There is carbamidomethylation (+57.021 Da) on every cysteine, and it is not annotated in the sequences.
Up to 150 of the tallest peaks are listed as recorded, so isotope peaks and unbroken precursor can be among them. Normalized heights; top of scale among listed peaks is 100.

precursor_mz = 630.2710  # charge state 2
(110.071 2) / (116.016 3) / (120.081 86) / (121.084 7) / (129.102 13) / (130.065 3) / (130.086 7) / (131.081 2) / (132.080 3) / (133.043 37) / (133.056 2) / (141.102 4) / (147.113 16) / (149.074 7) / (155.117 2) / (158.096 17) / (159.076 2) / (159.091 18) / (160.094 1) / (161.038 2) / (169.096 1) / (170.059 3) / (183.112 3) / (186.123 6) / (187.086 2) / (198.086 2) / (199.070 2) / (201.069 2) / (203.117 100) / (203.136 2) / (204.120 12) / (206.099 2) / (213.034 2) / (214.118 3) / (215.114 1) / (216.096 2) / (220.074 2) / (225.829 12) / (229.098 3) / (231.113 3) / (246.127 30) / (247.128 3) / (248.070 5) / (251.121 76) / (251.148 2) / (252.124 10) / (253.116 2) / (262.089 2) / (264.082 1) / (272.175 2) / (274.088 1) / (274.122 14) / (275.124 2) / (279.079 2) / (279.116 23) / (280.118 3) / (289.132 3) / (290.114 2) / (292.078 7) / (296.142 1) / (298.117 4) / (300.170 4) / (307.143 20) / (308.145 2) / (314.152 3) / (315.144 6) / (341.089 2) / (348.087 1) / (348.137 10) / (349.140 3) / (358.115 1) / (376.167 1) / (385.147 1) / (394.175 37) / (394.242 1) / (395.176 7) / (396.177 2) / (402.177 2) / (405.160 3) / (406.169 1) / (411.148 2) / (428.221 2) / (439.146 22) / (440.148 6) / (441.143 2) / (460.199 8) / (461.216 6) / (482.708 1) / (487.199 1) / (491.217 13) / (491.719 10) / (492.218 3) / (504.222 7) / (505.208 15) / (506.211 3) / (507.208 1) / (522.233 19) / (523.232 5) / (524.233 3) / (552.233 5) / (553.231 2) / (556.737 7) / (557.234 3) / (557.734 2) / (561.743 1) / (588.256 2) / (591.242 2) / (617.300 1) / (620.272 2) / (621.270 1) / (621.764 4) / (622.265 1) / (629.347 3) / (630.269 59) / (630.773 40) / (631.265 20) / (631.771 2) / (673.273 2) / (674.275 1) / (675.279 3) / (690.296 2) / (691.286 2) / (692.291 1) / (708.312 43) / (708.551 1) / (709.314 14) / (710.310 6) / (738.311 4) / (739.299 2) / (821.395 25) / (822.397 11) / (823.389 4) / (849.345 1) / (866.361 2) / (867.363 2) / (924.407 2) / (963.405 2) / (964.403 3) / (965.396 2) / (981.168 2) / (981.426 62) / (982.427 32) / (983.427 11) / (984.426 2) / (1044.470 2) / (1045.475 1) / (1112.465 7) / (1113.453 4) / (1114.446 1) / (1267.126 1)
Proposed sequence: FMCLWQSCK [99%]
Mods: only the fixed ones
Molecular formula: C55H82N14O14S3
Calculated mass: 1258.5297 Da
Precursor error: -1.8 ppm
Cleavages seen: 8 of 8
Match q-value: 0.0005
Organism: Homo sapiens
Precursor neutral mass: 1258.527 Da
Fragment ions:
120.081  imm. F
121.084  imm. F 13C
129.102  y1-H2O
130.086  y1-NH3
133.043  imm. C(cam)
147.113  y1
159.091  imm. W
160.094  imm. W 13C
198.086  internal-QS-H2O
216.096  internal-QS
220.074  internal-SC-CO
246.127  internal-CL-CO
247.128  internal-CL-CO 13C
248.070  internal-SC
251.121  a2
252.124  a2 13C
264.082  internal-MC-CO
272.175  internal-LW-CO
274.122  internal-CL
275.124  internal-CL 13C
279.116  b2
280.118  b2 13C
289.132  y2-H2O
290.114  y2-NH3
292.078  internal-MC
300.170  internal-LW
307.143  y2
308.145  y2 13C
315.144  internal-WQ
376.167  y3-H2O
394.175  y3
395.176  y3 13C
396.177  y3 13C2
402.177  internal-WQS
405.160  internal-MCL
411.148  a3
439.146  b3
440.148  b3 13C
460.199  internal-CLW
482.708  y7-NH3²⁺
491.217  y7²⁺
491.719  y7²⁺ 13C
492.218  y7²⁺ 13C2
504.222  y4-H2O
505.208  y4-NH3
506.211  y4-NH3 13C
522.233  y4
523.232  y4 13C
524.233  a4
552.233  b4
553.231  b4 13C
556.737  y8²⁺
557.234  y8²⁺ 13C
557.734  y8²⁺ 13C2
588.256  internal-CLWQ
591.242  internal-MCLW
630.269  precursor²⁺
630.773  precursor²⁺ 13C
690.296  y5-H2O
691.286  y5-NH3
692.291  y5-NH3 13C
708.312  y5
709.314  y5 13C
710.310  a5
738.311  b5
821.395  y6
822.397  y6 13C
849.345  b6-NH3
866.361  b6
867.363  b6 13C
964.403  y7-NH3
981.426  y7
982.427  y7 13C
983.427  y7 13C2
984.426  y7 13C3
1112.465  y8

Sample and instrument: The sample under study is from Homo sapiens. The peptides result from digestion with trypsin. For these measurements the instrument was Q Exactive and fragmentation was done by HCD.